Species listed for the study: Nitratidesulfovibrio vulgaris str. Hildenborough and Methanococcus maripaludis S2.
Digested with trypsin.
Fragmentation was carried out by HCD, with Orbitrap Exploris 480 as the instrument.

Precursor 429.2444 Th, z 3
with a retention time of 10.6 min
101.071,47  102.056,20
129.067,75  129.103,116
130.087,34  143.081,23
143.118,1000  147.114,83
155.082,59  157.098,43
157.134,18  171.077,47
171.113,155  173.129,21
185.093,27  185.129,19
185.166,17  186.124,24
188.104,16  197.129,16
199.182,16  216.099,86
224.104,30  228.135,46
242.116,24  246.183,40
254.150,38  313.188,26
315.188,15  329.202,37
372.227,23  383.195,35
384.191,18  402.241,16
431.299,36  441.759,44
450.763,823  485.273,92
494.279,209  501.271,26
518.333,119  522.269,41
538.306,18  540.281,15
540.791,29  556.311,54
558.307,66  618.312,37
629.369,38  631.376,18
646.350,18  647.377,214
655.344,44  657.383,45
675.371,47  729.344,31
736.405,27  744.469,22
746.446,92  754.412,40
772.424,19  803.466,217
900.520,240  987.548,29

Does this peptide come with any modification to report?
No reportable modification.

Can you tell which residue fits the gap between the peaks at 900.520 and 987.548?
They sit 87.028 apart, and that matches serine (S) (residue mass 87.032).

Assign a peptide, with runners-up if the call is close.
- GIGASPGVESGKVK (0.99)

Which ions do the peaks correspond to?
y1 147.114, y2 246.183, y4 431.299, y5 518.333, y6 647.377, y7 746.446, y8 803.466, y8++ 402.241, y9 900.520, y9++ 450.763, y10 987.548, y10++ 494.279, y12++ 558.307, b2 171.113, b3 228.135, b7 540.281, y1-H2O 129.103, y1-NH3 130.087, y6-H2O 629.369, y6-H2O++ 315.188, y9-H2O++ 441.759, y10-H2O++ 485.273, b7-H2O 522.269, a2 143.118, internal GA-CO 101.071, internal GA 129.067, internal PG 155.082, internal GV 157.098, internal SP 185.093, internal GK 186.124, internal GAS 216.099, internal SPG-H2O 224.104, internal SPG 242.116, internal PGV 254.150, internal SGKV 372.227, internal PGVE 383.195, E immonium 102.056

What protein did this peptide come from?
Phosphoenolpyruvate synthase (ppsA, Q6LY97, Methanococcus maripaludis), residues 340 to 353.

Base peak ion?
The peak at m/z 143.118 belongs to a2, i.e. the first 2 residues (GI), charge 1+, minus CO.